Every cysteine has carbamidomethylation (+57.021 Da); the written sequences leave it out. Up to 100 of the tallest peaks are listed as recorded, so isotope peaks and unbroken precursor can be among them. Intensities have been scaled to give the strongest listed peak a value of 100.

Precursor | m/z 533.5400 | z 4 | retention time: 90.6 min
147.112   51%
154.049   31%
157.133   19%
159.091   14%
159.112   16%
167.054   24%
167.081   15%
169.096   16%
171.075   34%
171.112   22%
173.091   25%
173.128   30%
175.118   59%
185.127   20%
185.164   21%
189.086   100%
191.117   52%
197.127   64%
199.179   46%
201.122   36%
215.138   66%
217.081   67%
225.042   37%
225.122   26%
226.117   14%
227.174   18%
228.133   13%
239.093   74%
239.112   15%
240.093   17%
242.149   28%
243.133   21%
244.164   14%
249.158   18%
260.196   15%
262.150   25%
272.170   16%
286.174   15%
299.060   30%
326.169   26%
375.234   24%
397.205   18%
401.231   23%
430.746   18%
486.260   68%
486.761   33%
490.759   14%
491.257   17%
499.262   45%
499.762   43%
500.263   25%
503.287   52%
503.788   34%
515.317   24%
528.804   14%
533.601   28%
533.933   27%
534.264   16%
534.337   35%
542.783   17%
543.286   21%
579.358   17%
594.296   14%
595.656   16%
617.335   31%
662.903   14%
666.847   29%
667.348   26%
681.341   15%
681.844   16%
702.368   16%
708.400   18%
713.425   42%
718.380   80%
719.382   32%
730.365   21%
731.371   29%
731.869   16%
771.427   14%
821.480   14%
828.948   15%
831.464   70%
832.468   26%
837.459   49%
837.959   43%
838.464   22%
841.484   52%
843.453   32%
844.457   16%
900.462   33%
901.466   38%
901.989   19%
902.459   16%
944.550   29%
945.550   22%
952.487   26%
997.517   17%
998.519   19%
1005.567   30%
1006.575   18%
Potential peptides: {"SELQGPRPGHQLLTNQISR": "high"}
Modified residues: none
Monoisotopic mass: 2130.1294 Da
Mass error: +0.7 ppm
Explained intensity: 29%
Backbone bonds with an ion: 10 of 18
Source protein: THO complex 5 (THOC5, A0A671W2X4)
Taxon: Sparus aurata
Neutral mass: 2130.131 Da
Fragment annotation:
| m/z | ion |
|---|---|
| 175.118 | y1 |
| 189.086 | a2 |
| 217.081 | b2 |
| 262.150 | y2 |
| 375.234 | y3 |
| 486.260 | y4-NH3 |
| 503.287 | y4 |
| 594.296 | b11²⁺ |
| 617.335 | y5 |
| 718.380 | y6 |
| 719.382 | y6 isotope |
| 828.948 | y15-NH3²⁺ |
| 831.464 | y7 |
| 832.468 | y7 isotope |
| 837.459 | y15²⁺ |
| 837.959 | y15²⁺ isotope |
| 838.464 | y15²⁺ 2nd isotope |
| 944.550 | y8 |
| 945.550 | y8 isotope |

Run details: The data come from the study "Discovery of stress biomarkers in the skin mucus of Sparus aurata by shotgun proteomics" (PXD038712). In terms of species, the sample is from Sparus aurata. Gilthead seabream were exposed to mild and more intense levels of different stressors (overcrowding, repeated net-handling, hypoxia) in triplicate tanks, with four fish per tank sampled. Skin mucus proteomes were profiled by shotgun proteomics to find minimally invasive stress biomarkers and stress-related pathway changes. Proteins were subjected to digestion with trypsin. Acquired on Q Exactive.